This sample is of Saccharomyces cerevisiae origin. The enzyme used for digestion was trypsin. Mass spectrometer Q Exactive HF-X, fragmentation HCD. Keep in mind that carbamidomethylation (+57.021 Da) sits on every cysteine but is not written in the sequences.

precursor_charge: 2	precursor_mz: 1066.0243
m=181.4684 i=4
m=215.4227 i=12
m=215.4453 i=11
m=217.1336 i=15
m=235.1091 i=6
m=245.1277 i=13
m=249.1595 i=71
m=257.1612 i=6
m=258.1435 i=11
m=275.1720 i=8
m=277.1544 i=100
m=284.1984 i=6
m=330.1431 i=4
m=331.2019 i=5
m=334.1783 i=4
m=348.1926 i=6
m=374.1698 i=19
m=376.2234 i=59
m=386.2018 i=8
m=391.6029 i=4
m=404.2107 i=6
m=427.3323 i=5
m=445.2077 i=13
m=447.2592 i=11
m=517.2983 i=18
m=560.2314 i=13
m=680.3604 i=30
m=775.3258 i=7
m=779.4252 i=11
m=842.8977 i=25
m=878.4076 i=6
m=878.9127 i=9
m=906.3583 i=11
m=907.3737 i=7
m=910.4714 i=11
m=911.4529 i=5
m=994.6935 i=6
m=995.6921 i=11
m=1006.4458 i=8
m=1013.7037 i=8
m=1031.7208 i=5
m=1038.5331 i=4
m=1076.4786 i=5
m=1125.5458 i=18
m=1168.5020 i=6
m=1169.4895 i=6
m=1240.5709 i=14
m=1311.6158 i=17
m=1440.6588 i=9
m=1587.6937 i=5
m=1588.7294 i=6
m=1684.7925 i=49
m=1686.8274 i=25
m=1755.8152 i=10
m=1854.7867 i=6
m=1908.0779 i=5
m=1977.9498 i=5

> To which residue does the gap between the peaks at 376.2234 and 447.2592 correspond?
The separation is 71.0358, consistent with alanine (A) at residue mass 71.0371.

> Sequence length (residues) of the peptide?
Number of residues: 18.

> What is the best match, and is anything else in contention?
1. YIVAPFEADSQMVYLEQK (99%)

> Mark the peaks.
275.1720 (y2), 404.2107 (y3), 517.2983 (y4), 680.3604 (y5), 779.4252 (y6), 910.4714 (y7), 1038.5331 (y8), 1125.5458 (y9), 1240.5709 (y10), 1311.6158 (y11), 1440.6588 (y12), 1684.7925 (y14), 842.8977 (y14²⁺), 1755.8152 (y15), 878.4076 (y15²⁺), 277.1544 (b2), 376.2234 (b3), 447.2592 (b4), 257.1612 (y2-H2O), 258.1435 (y2-NH3), 386.2018 (y3-H2O), 249.1595 (a2), 217.1336 (int(PF-CO)), 245.1277 (int(PF)), 284.1984 (int(IVA)), 374.1698 (int(PFE)), 445.2077 (int(APFE)), 560.2314 (int(PFEAD)), 878.9127 (y15²⁺ isotope)

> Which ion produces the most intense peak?
m/z 277.1544 is b2: the first 2 residues (YI), charge 1+.

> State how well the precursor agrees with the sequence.
The mass error is -0.1 ppm, as the calculated m/z is 1066.0244.

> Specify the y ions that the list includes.
y2, y3, y4, y5, y6, y7, y8, y9, y10, y11, y12, y14 and y15.

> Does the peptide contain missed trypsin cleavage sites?
There are none.